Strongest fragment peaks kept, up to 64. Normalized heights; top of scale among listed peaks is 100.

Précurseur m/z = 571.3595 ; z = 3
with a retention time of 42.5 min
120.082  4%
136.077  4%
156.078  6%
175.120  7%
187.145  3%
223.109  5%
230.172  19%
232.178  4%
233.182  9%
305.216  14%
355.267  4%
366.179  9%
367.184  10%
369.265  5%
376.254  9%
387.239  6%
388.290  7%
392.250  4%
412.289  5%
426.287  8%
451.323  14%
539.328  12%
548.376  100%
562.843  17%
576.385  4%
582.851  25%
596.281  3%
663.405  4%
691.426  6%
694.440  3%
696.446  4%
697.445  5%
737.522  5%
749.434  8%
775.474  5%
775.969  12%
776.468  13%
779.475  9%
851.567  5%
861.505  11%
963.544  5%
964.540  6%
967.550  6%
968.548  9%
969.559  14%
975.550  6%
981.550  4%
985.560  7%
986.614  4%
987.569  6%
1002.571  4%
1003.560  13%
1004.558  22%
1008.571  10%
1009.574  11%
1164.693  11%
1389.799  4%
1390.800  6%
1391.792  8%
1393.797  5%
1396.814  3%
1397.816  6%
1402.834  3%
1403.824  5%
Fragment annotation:
mz,ion
451.323,y1
548.376,y2
663.405,y3
861.505,y5
975.550,y6
737.522,b1
369.265,b1(2+)
851.567,b2
426.287,b2(2+)
1164.693,b5
582.851,b5(2+)
305.216,tag ion
Suggested sequence: (tmtpro)-K(tmtpro)NPTDPK(tmtpro)
Match confidence: 0.95
Monoisotopic mass: 1711.0450 Da | Error: +6.8 ppm | Protein: Delta(14)-sterol reductase LBR (Lbr, Q3U9G9) | Protein positions: 524-530 | Species: Mus musculus | Observed mass: 1711.057 Da

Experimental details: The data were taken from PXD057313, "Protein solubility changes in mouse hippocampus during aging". Sample source (organism): Mus musculus. Sample conditions: run type: fraction series; material: hippocampus; fraction: 8. Proteins were subjected to digestion with trypsin. Spectra from Orbitrap Exploris 480, fragmentation method HCD.